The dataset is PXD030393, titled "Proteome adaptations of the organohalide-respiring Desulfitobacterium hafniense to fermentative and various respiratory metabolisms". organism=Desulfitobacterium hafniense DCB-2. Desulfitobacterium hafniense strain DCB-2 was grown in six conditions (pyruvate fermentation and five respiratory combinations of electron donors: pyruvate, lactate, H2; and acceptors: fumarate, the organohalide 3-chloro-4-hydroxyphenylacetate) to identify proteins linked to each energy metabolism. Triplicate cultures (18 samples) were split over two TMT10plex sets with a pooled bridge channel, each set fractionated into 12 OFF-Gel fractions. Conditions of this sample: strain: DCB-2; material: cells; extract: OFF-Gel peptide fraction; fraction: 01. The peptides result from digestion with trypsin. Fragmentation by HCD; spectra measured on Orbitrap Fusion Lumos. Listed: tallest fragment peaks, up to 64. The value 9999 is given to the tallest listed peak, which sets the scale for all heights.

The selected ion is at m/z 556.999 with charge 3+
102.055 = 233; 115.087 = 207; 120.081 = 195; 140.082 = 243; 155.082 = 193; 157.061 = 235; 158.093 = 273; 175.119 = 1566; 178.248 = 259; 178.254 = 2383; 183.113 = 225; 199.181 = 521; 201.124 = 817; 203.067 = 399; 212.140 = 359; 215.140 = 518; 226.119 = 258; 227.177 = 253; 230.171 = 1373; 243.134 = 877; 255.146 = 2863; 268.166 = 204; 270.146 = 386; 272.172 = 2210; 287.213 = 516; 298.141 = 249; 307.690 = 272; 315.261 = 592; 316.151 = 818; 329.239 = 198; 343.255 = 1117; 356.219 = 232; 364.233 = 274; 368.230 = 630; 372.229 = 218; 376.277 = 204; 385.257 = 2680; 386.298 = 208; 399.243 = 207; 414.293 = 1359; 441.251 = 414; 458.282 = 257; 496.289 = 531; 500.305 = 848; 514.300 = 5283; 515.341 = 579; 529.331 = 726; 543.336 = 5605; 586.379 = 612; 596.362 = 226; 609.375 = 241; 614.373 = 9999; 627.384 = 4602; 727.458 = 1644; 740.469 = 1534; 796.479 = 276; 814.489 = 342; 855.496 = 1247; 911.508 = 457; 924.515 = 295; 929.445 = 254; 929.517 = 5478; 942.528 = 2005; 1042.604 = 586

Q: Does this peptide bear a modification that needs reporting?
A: Yes: a TMT 6/10/11-plex tag on the N-terminus.

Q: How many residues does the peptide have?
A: 13 residues in total.

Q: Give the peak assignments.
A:
y1 175.119
y2 272.172
y3 385.257
y4 514.300
y5 627.384
y6 740.469
y7 855.496
y8 942.528
b1 343.255
b2 414.293
b3 543.336
b4 614.373
b5 727.458
b6 814.489
b7 929.517
b8 1042.604
y1-NH3 158.093
y2-NH3 255.146
y3-NH3 368.230
y4-H2O 496.289
y5-H2O 609.375
y8-H2O 924.515
b4-H2O 596.362
b6-H2O 796.479
b7-H2O 911.508
a1 315.261
a2 386.298
a3 515.341
a4 586.379
internal LS-H2O 183.113
internal LL-CO 199.181
internal LS 201.124
internal SD 203.067
internal LE-CO 215.140
internal LL 227.177
internal LE 243.134
internal LSD-H2O 298.141
internal LSD 316.151
internal LLE 356.219
imm. E 102.055
tag ion 230.171

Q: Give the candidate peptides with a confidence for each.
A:
* (+229.16)-LAEALSDLLELPR, confident

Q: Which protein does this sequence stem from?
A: Cell division protein (Dhaf_2994, B8FYU4), residues 329 to 341.

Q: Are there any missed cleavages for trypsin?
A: No, none.

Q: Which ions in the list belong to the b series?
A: b1, b2, b3, b4, b5, b6, b7 and b8.